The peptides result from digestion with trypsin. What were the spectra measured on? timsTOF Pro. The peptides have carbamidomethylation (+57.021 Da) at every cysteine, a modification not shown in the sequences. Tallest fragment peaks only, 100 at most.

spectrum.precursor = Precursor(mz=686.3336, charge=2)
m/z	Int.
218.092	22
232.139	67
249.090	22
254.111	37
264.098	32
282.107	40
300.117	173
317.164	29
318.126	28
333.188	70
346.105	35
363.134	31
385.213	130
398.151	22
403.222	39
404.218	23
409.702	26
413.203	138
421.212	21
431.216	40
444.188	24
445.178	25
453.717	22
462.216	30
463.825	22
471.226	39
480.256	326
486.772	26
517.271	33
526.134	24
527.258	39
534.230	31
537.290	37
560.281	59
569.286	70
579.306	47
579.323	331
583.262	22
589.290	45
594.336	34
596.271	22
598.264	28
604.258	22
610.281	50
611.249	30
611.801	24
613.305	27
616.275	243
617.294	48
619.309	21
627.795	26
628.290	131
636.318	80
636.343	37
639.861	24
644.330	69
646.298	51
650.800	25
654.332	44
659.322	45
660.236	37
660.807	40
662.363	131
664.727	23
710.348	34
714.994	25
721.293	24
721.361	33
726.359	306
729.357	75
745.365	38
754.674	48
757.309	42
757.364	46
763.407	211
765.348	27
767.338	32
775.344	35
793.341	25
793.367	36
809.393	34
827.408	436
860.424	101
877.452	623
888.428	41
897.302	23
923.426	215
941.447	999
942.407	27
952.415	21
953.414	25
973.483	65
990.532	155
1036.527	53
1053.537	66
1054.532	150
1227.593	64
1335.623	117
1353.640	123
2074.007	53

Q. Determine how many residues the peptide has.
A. Peptide length = 12 residues.

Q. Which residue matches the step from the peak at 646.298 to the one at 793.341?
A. The match is methionine (M) with oxidation: gap 147.043, residue mass 147.035.

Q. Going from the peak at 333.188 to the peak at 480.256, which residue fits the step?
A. It works out to 147.068, which fits phenylalanine (F) (residue mass 147.068).

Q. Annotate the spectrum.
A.
mz,ion
941.447,y8
877.452,y8-CH4SO
827.408,y7
579.323,y5
480.256,y4
726.359,y6
923.426,y8-H2O
763.407,y7-CH4SO
300.117,b3-H2O
990.532,y9-CH4SO
1054.532,y9
413.203,b4-H2O
662.363,y6-CH4SO
628.290,b6-H2O
333.188,y3
569.286,y10-H2O^2+
232.139,y2
1036.527,y9-H2O
646.298,b6
654.332,parent-CH4SO^2+
431.216,b4
471.226,y8^2+
809.393,y7-H2O
363.134,NTM[Oxidation] internal
462.216,y8-H2O^2+
318.126,b3
765.348,a7
613.305,y11-NH3^2+
793.341,b7
249.090,TM[Oxidation] internal

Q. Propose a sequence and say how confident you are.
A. ESTINTM[Oxidation]VFTGR
Certainty: very high, 99%

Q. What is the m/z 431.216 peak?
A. The ion b4 accounts for m/z 431.216: the first 4 residues (ESTI), charge 1+.

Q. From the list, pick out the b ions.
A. b3, b4, b6 and b7.